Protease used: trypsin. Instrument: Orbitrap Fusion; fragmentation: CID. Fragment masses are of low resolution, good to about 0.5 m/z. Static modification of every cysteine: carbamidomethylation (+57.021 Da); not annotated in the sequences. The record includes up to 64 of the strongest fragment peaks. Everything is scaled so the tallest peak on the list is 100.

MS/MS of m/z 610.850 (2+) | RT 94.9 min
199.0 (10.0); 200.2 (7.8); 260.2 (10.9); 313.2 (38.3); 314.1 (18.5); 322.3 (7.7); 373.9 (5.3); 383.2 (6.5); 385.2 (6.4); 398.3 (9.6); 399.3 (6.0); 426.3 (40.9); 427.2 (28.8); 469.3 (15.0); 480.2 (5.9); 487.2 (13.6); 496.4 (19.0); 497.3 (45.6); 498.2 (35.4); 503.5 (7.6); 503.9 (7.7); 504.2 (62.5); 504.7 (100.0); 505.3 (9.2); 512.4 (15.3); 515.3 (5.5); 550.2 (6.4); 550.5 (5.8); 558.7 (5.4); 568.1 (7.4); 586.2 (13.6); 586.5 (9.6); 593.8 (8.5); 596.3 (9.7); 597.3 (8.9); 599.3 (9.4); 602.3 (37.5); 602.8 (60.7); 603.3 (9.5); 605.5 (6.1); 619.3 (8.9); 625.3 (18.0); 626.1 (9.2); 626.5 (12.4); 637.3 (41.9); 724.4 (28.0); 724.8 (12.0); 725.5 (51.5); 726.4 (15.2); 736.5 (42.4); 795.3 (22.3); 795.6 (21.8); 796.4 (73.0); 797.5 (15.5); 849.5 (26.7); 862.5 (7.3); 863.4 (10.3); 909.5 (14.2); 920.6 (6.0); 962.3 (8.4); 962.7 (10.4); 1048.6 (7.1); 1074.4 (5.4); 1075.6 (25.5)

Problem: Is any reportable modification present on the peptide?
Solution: Yes, it carries formylation on the N-terminus.

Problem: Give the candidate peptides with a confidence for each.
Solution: [+27.9949]-GINLAVEHVLK, 85%

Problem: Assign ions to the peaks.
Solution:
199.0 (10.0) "b2+"; 200.2 (7.8) "none"; 260.2 (10.9) "y2+"; 313.2 (38.3) "b3+"; 314.1 (18.5) "none"; 322.3 (7.7) "none"; 373.9 (5.3) "none"; 383.2 (6.5) "none"; 385.2 (6.4) "none"; 398.3 (9.6) "a4+ or y7++"; 399.3 (6.0) "none"; 426.3 (40.9) "b4+"; 427.2 (28.8) "none"; 469.3 (15.0) "none"; 480.2 (5.9) "b5-NH3+"; 487.2 (13.6) "none"; 496.4 (19.0) "y4+"; 497.3 (45.6) "b5+"; 498.2 (35.4) "none"; 503.5 (7.6) "none"; 503.9 (7.7) "none"; 504.2 (62.5) "none"; 504.7 (100.0) "none"; 505.3 (9.2) "none"; 512.4 (15.3) "none"; 515.3 (5.5) "none"; 550.2 (6.4) "none"; 550.5 (5.8) "none"; 558.7 (5.4) "none"; 568.1 (7.4) "none"; 586.2 (13.6) "none"; 586.5 (9.6) "none"; 593.8 (8.5) "none"; 596.3 (9.7) "b6+"; 597.3 (8.9) "none"; 599.3 (9.4) "none"; 602.3 (37.5) "prec-H2O++"; 602.8 (60.7) "prec-NH3++"; 603.3 (9.5) "none"; 605.5 (6.1) "none"; 619.3 (8.9) "none"; 625.3 (18.0) "y5+"; 626.1 (9.2) "y5+ M+1"; 626.5 (12.4) "none"; 637.3 (41.9) "none"; 724.4 (28.0) "y6+"; 724.8 (12.0) "none"; 725.5 (51.5) "b7+"; 726.4 (15.2) "b7+ M+1"; 736.5 (42.4) "none"; 795.3 (22.3) "y7+"; 795.6 (21.8) "none"; 796.4 (73.0) "none"; 797.5 (15.5) "none"; 849.5 (26.7) "none"; 862.5 (7.3) "b8+"; 863.4 (10.3) "none"; 909.5 (14.2) "none"; 920.6 (6.0) "none"; 962.3 (8.4) "none"; 962.7 (10.4) "none"; 1048.6 (7.1) "none"; 1074.4 (5.4) "b10+"; 1075.6 (25.5) "none"

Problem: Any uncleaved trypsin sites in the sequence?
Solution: Zero.

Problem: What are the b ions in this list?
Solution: b2, b3, b4, b5, b6, b7, b8 and b10.